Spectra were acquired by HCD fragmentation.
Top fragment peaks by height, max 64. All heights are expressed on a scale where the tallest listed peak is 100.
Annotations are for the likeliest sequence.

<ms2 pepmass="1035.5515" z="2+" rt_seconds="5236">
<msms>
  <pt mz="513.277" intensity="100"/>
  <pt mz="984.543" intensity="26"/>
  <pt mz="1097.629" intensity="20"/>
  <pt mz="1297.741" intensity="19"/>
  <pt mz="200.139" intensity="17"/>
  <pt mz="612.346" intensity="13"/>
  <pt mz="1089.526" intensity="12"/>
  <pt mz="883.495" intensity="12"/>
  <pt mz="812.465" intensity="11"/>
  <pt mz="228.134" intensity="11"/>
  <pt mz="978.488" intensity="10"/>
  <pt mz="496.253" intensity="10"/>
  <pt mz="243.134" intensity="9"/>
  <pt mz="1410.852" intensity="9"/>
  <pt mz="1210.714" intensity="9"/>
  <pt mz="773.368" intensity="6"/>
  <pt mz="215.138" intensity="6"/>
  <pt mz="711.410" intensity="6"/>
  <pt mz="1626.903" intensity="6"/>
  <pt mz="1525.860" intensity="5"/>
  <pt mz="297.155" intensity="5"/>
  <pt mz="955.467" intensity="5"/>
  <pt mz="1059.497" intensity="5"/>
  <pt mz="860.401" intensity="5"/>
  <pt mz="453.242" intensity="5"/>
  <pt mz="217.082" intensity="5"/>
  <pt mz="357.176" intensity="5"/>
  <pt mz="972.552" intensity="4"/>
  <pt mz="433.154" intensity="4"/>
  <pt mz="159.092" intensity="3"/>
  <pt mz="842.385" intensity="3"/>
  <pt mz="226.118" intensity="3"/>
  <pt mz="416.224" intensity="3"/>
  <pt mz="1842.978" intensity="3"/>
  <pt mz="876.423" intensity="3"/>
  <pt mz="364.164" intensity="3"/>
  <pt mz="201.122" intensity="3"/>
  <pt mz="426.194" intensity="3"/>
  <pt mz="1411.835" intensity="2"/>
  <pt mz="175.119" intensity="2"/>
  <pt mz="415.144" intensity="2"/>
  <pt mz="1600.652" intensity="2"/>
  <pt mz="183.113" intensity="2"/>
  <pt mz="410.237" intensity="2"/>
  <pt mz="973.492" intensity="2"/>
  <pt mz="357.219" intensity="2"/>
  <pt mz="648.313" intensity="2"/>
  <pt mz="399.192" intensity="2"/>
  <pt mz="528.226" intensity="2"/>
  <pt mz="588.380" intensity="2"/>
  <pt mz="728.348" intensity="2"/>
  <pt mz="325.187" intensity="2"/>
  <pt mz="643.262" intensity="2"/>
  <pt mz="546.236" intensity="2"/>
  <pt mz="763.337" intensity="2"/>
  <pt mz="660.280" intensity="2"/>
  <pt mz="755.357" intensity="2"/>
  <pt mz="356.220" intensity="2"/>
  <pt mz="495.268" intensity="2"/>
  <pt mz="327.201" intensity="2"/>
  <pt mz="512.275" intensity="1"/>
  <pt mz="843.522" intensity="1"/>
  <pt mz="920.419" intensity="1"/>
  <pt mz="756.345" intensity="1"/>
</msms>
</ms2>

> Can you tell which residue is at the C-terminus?
Arginine [R].

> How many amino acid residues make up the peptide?
Peptide length = 20 residues.

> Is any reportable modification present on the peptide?
Modifications to report: none.

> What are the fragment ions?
{"175.119": "y1", "416.224": "y4", "513.277": "y5", "612.346": "y6", "711.410": "y7", "812.465": "y8", "883.495": "y9", "984.543": "y10", "1097.629": "y11", "1210.714": "y12", "1297.741": "y13", "1525.860": "y15", "1626.903": "y16", "1842.978": "y18", "228.134": "b2", "660.280": "b6", "773.368": "b7", "860.401": "b8", "973.492": "b9", "399.192": "y4-NH3", "495.268": "y5-H2O", "496.253": "y5-NH3", "297.155": "b3-H2O", "426.194": "b4-H2O", "528.226": "b5-NH3", "643.262": "b6-NH3", "755.357": "b7-H2O", "756.345": "b7-NH3", "842.385": "b8-H2O", "955.467": "b9-H2O", "200.139": "a2", "183.113": "internal-IS-H2O", "201.122": "internal-IS", "215.138": "internal-LT", "217.082": "internal-SE", "433.154": "internal-SETD"}

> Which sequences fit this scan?
NISETDLSLLTATVVPPSGR
Certainty: 99%

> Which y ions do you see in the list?
y1, y4, y5, y6, y7, y8, y9, y10, y11, y12, y13, y15, y16 and y18.

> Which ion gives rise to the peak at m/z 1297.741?
That peak, m/z 1297.741, is y13: the last 13 residues (SLLTATVVPPSGR), charge 1+.

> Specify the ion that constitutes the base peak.
The m/z 513.277 peak is y5, meaning the last 5 residues (PPSGR), charge 1+.